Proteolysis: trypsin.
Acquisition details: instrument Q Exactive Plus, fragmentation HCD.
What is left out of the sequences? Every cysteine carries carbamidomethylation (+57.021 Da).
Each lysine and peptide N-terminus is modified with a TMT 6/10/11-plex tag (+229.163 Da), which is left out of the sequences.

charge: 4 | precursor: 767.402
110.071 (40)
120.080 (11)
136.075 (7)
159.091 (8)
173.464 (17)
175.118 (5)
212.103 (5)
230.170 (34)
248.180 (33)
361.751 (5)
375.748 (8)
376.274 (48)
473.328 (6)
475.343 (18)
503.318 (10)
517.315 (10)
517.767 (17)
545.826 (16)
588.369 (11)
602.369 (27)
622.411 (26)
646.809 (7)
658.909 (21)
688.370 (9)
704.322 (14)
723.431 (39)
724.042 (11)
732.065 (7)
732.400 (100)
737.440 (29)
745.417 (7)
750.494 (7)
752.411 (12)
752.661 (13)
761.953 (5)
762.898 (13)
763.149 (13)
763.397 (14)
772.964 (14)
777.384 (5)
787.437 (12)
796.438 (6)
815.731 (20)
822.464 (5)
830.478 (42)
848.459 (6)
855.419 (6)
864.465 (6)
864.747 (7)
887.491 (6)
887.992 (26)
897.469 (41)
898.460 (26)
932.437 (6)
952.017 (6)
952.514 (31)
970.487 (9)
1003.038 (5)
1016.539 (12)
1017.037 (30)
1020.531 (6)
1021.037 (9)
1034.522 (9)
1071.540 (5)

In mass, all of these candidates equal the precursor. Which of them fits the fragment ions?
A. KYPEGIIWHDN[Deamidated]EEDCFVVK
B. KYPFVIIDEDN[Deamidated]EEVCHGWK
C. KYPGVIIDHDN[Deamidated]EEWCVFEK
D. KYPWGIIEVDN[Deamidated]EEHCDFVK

It's D: KYPWGIIEVDN[Deamidated]EEHCDFVK.

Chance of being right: 0.98
Ion assignments: Imm-H (110.07), Imm-F (120.08), Imm-Y (136.08), Imm-W (159.09), cleaved tag (230.17), b2^2 (375.75), y1 (376.27), y2 (475.34), b4^2 (517.32), y6^2 (517.77), b5^2 (545.83), b6^2 (602.37), y3 (622.41), y8^2 (646.81), b7^2 (658.91), y9^2 (704.32), b8^2 (723.43), b14^3 (724.04), y4 (737.44), b2 (750.49), precursor-H2O^4 (762.90), precursor-NH3^4 (763.15), precursor-NH3^4+i (763.40), b9^2 (772.96), b15^3 (777.38), b16^3 (815.73), b10^2 (830.48), b17^3 (864.75), b11^2 (887.99), y5 (897.47), y13^2 (932.44), b12^2 (952.51), b13^2 (1017.04), y6 (1034.52)